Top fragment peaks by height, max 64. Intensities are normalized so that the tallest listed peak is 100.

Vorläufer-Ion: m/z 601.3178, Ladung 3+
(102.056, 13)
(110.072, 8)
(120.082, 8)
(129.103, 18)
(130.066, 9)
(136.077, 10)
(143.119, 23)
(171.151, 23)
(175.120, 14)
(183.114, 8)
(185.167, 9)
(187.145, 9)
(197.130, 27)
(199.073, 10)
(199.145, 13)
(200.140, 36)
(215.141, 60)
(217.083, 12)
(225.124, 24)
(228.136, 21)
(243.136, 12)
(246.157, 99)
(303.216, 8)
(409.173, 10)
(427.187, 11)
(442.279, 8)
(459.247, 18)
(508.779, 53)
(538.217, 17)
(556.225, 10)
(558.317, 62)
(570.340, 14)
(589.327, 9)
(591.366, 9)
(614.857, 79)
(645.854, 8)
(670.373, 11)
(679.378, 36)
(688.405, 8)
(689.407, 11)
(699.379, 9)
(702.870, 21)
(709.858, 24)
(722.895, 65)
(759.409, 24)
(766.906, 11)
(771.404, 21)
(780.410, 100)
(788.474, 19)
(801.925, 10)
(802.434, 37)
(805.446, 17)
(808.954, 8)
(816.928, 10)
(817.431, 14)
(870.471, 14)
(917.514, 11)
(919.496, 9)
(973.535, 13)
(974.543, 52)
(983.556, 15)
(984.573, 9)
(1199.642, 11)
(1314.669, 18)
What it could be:
1. ELDSELVVARESLDAR [very strong, 99%]
Share of listed intensity explained: 54%
Bond coverage: 9 of 15
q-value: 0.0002
Protein: Uncharacterized protein (C3Y92_08095, A0A4V0YQR2)
Protein positions: 135-150
Order taken from the database: E1-L2, A9-D14
Interpreted peaks:
(102.056, 13) <a1>
(110.072, 8) <?>
(120.082, 8) <?>
(129.103, 18) <?>
(130.066, 9) <?>
(136.077, 10) <?>
(143.119, 23) <?>
(171.151, 23) <internal VV-28>
(175.120, 14) <y1>
(183.114, 8) <?>
(185.167, 9) <?>
(187.145, 9) <?>
(197.130, 27) <?>
(199.073, 10) <internal SE-18>
(199.145, 13) <internal VV>
(200.140, 36) <?>
(215.141, 60) <a2>
(217.083, 12) <internal SE>
(225.124, 24) <b2-18>
(228.136, 21) <?>
(243.136, 12) <b2>
(246.157, 99) <y2>
(303.216, 8) <?>
(409.173, 10) <?>
(427.187, 11) <b4-18>
(442.279, 8) <?>
(459.247, 18) <y8^2>
(508.779, 53) <y9^2>
(538.217, 17) <?>
(556.225, 10) <b5-18>
(558.317, 62) <y10^2>
(570.340, 14) <?>
(589.327, 9) <?>
(591.366, 9) <?>
(614.857, 79) <y11^2>
(645.854, 8) <?>
(670.373, 11) <y12-18^2>
(679.378, 36) <y12^2>
(688.405, 8) <?>
(689.407, 11) <?>
(699.379, 9) <?>
(702.870, 21) <?>
(709.858, 24) <?>
(722.895, 65) <y13^2>
(759.409, 24) <?>
(766.906, 11) <?>
(771.404, 21) <y14-18^2>
(780.410, 100) <y14^2>
(788.474, 19) <?>
(801.925, 10) <?>
(802.434, 37) <?>
(805.446, 17) <?>
(808.954, 8) <?>
(816.928, 10) <?>
(817.431, 14) <?>
(870.471, 14) <?>
(917.514, 11) <?>
(919.496, 9) <?>
(973.535, 13) <?>
(974.543, 52) <?>
(983.556, 15) <?>
(984.573, 9) <?>
(1199.642, 11) <?>
(1314.669, 18) <?>

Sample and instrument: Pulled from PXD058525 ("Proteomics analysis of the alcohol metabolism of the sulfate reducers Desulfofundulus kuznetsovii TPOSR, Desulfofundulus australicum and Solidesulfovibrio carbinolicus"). Recorded for this sample: material: cells; genotype: wild type; treatment: electron donor: ethanol; dose: 20 mM; medium: sulfate basal medium with cobalt and vitamin B12; time: mid-exponential phase. Proteins were proteolysed with trypsin. Data were collected with HCD fragmentation on Orbitrap Exploris 480.